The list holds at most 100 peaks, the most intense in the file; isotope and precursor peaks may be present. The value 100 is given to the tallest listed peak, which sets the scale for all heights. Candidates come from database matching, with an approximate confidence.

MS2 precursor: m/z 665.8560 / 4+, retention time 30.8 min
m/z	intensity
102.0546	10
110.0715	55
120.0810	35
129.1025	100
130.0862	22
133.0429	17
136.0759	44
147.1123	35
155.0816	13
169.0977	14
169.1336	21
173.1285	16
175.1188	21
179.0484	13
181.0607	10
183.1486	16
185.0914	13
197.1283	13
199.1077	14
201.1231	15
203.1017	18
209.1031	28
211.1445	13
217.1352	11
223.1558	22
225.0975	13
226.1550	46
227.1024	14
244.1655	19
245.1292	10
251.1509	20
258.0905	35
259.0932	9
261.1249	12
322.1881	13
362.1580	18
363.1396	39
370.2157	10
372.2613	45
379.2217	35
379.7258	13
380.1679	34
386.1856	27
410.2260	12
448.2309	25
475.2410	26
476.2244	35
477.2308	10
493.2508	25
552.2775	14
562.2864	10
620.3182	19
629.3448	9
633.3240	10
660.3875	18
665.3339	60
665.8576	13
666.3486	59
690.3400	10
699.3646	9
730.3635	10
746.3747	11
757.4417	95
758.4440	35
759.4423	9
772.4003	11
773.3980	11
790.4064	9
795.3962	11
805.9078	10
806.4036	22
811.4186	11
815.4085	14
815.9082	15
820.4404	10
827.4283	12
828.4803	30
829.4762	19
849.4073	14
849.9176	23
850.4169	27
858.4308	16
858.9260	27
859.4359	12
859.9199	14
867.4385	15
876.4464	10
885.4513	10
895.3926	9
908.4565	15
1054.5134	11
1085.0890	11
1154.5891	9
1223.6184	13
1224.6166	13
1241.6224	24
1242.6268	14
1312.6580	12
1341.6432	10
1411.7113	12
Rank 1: QNHLPEEFLRPPSTSVAPC[Carbamidomethyl]KPKK, 90%
Mods: carbamidomethylation on C19
Chemical formula: C118H190N34O34S
Explained intensity: 47%
Precursor neutral mass: 2659.395 Da
Peak labels: imm(E) = 102.05; imm(H) = 110.07; imm(F) = 120.08; y1-H2O = 129.10; y1-NH3 = 130.09; imm(C(cam)) = 133.04; y1 = 147.11; b2-H2O = 225.10; y5-NH3^2+ = 322.19; b3-H2O = 362.16; b3-NH3 = 363.14; y3 = 372.26; y6^2+ = 379.22; y6^2+ M+1 = 379.73; b3 = 380.17; internal PC[Carbamidomethyl]K = 386.19; b4-H2O = 475.24; b4-NH3 = 476.22; b4-NH3 M+1 = 477.23; b4 = 493.25; y5 = 660.39; precursor^4+ = 665.86; y6 = 757.44; y6 M+1 = 758.44; y6 M+2 = 759.44; internal PEEFLR = 772.40; internal PEEFLR M+1 = 773.40; b14-NH3^2+ = 815.41; b14-NH3^2+ M+1 = 815.91; y7 = 828.48; y7 M+1 = 829.48; b15-H2O^2+ = 858.43; b15-NH3^2+ = 858.93; b15^2+ = 867.44; b16-NH3^2+ = 908.46

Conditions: Sample conditions: run type: standard. The peptide ions were fragmented by HCD. Source: synthetic peptides.